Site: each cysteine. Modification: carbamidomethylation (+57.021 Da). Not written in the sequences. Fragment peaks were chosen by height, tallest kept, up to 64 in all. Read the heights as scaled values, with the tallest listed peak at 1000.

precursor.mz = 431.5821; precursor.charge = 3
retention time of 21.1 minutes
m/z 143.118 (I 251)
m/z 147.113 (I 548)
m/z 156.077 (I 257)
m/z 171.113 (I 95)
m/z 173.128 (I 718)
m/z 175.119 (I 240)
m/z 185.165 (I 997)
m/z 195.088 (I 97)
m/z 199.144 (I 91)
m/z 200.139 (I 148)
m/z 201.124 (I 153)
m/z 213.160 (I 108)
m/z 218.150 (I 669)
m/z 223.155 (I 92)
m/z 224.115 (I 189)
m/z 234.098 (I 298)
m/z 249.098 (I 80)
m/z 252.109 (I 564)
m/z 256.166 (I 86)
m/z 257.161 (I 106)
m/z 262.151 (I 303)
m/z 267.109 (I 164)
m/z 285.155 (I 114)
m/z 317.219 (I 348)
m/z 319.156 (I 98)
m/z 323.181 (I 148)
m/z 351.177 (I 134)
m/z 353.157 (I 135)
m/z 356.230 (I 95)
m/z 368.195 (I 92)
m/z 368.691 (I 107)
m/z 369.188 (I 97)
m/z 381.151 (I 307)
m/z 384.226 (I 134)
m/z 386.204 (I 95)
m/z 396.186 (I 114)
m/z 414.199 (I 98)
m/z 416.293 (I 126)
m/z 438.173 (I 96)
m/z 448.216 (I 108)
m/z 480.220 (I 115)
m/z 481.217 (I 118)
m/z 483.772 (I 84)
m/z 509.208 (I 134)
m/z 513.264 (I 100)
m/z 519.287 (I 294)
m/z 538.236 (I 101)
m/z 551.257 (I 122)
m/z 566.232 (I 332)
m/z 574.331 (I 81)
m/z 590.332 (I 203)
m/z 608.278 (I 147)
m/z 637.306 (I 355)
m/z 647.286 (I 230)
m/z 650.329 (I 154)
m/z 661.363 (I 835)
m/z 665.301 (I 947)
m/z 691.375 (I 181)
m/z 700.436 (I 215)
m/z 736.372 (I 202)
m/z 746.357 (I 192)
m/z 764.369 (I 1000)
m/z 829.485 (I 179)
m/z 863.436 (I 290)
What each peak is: y1 +K = 147.11, y2 +A = 218.15, y3 +V = 317.22, y8 = 700.44, y9 +E = 829.49, y10²⁺ +H = 483.77, y13²⁺ +VGG = 590.33, b2 +LV = 213.16, b7 = 650.33, y2-H2O = 200.14, y2-NH3 = 201.12, a2 = 185.17, GGH internal = 252.11, GVV internal = 256.17, GAGV internal = 285.16, VGGH internal = 351.18, GGHE internal = 381.15
Putative peptide: LVGGHEGAGVVVAK
Estimated confidence: 99%
Modifications: none
Error: -0.3 ppm
Matched intensity: 33%
Bonds covered: 9 of 13
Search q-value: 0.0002
Source protein: alcohol dehydrogenase (MMYC01_200737, A0A175WGF1)
Residues: 66-79
Precursor neutral mass: 1291.724 Da
Specificity: one end was not made by the enzyme

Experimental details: In terms of species, the sample is from Madurella mycetomatis. The sample: strain: MM55; material: mycelia; treatment: iron limitation; time: 7 days; medium: iron-deplete yeast nitrogen base with glucose and glutamine, pH 6.5; extract: SDS lysate, FASP tryptic digest. The protease here was trypsin. Precursors were fragmented using HCD; instrument: Q Exactive.